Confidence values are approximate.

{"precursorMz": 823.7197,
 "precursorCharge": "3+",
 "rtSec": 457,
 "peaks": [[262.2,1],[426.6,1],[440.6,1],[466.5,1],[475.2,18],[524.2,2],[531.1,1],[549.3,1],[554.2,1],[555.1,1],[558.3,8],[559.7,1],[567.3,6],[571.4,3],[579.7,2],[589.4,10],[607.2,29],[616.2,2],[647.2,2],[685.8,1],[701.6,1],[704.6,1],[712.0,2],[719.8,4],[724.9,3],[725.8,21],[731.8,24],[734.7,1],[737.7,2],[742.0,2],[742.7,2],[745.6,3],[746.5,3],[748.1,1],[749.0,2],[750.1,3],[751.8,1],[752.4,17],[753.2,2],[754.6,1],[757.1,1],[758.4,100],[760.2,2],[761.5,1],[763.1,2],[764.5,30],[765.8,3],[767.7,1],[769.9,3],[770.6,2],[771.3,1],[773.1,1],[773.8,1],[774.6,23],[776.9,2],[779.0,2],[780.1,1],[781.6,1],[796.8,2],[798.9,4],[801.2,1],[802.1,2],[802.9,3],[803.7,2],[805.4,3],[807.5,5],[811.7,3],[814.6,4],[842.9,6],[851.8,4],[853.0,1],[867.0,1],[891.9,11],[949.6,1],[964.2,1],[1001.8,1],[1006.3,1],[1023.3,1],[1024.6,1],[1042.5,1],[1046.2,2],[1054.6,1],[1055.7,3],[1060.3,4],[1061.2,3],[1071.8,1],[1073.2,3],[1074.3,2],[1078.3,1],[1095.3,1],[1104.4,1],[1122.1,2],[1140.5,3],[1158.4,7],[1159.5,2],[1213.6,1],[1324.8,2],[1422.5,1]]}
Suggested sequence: [TMT6plex]-RK[TMT6plex]HS[Phospho]PS[Phospho]PPPPT[Phospho]PTESR
Match confidence: near certain, 98%
Molecular formula: C92[13C]8H166N27[15N]2O37P3
Calculated mass: 2468.1421 Da
Bond coverage: 2 of 15
Species: Homo sapiens
Observed mass: 2468.137 Da
Residues whose order the peaks leave open: R1-S6, P7-T11, P12-R16
Fragment assignments:
475.2 → y4-NH3 or b4-H3PO4++
589.4 → y5
607.2 → b6-H3PO4++
752.4 → y6-H2O
753.2 → y6-H2O iso1
891.9 → b11-H3PO4++
1055.7 → b14-H3PO4++
1158.4 → y10
1159.5 → y10 iso1

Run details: Material from Homo sapiens was analysed. Conditions of this sample: strain: HEK293T; material: cells; extract: phosphopeptide enrichment (Fe-NTA); fraction: 3. For digestion, trypsin was used. Peptides were fragmented with CID and the spectra were recorded on Orbitrap Fusion Lumos. Fragment masses are of low resolution, good to about 0.5 m/z.